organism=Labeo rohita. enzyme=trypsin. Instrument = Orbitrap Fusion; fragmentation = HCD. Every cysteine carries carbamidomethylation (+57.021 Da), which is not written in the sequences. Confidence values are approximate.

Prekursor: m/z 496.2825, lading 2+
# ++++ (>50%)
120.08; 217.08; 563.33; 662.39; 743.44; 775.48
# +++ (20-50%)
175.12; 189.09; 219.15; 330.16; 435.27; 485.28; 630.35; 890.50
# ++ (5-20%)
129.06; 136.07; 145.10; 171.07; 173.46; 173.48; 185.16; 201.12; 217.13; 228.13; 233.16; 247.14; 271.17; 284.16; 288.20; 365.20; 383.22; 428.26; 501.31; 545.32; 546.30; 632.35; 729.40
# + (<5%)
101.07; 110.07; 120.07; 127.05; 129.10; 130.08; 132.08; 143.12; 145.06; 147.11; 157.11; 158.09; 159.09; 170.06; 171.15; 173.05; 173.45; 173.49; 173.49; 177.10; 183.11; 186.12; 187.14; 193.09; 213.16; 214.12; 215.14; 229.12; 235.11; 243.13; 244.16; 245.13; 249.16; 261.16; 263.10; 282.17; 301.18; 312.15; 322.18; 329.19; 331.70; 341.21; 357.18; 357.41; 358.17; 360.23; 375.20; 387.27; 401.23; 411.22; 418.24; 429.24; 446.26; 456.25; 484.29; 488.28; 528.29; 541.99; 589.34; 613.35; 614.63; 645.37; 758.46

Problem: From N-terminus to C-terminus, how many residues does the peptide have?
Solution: Residues: 8.

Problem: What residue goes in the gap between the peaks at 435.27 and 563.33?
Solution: The step is 128.06; glutamine (Q) has residue mass 128.06 and matches it.

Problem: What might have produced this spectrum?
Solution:
1. TDLVQFIR, probability 0.99

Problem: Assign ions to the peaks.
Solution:
imm. Q 101.07
imm. F 120.08
y1-H2O 157.11
y1-NH3 158.09
y1 175.12
internal LV-CO 185.16
a2 189.09
internal DL-CO 201.12
internal LV 213.16
b2 217.08
internal VQ 228.13
internal DL 229.12
internal FI-CO 233.16
internal FI 261.16
y2-NH3 271.17
y2 288.20
b3-H2O 312.15
b3 330.16
y5²⁺ 331.70
internal LVQ 341.21
a4 401.23
b4-H2O 411.22
y3-NH3 418.24
b4 429.24
y3 435.27
internal DLVQ 456.25
internal LVQF 488.28
y4-H2O 545.32
y4-NH3 546.30
y4 563.33
y5-NH3 645.37
y5 662.39
y6-NH3 758.46
y6 775.48
y7 890.50
Likely interfering peptide: VFLENVIR (2+, m/z 495.29): b2 247.14, b3 360.23, y3 387.27, y4 501.31, y5 630.35, y6 743.44